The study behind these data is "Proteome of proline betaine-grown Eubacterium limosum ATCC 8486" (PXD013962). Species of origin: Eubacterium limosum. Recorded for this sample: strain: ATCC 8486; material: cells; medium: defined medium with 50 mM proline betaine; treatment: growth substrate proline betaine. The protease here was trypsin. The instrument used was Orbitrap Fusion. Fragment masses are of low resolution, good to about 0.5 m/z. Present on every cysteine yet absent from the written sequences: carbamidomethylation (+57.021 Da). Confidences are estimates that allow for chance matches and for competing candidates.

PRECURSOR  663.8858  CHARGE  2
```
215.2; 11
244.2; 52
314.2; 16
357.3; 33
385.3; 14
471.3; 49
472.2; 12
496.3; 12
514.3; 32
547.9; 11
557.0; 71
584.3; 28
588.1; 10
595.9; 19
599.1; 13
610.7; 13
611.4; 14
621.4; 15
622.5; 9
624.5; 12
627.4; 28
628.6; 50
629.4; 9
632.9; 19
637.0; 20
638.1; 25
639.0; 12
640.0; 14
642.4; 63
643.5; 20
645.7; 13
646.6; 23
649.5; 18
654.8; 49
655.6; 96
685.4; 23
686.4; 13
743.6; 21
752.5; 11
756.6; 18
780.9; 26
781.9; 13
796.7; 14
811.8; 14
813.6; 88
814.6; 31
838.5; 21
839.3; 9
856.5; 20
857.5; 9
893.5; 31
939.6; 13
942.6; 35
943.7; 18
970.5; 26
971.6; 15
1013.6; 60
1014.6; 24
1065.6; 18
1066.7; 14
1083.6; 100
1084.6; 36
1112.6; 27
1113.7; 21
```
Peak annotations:
b2	215.2
y2	244.2
b3	314.2
y3	357.3
b4	385.3
y4	471.3
y4 isotope	472.2
b5-H2O	496.3
b5	514.3
y11^2	557.0
y5	584.3
b7	642.4
b7 isotope	643.5
precursor-H2O^2	654.8
y6	685.4
y6 isotope	686.4
y7	756.6
y8	813.6
y8 isotope	814.6
b9-H2O	838.5
b9-H2O isotope	839.3
b9	856.5
b9 isotope	857.5
y9	942.6
y9 isotope	943.7
b10	970.5
b10 isotope	971.6
y10	1013.6
y10 isotope	1014.6
b11-H2O	1065.6
b11-H2O isotope	1066.7
b11	1083.6
b11 isotope	1084.6
y11	1112.6
y11 isotope	1113.7
Proposed peptides:
- TLVAEGATLNLPK (prob. 0.99)
Monoisotopic mass: 1325.7555 Da
Matched intensity: 65%
Cleavages seen: 10 of 12
Source protein: Protein translocase subunit SecA (secA, A0ABT5UN56)
Species: Eubacterium limosum
Neutral mass: 1325.757 Da
Stretches of unproven order: T1-L2, P12-K13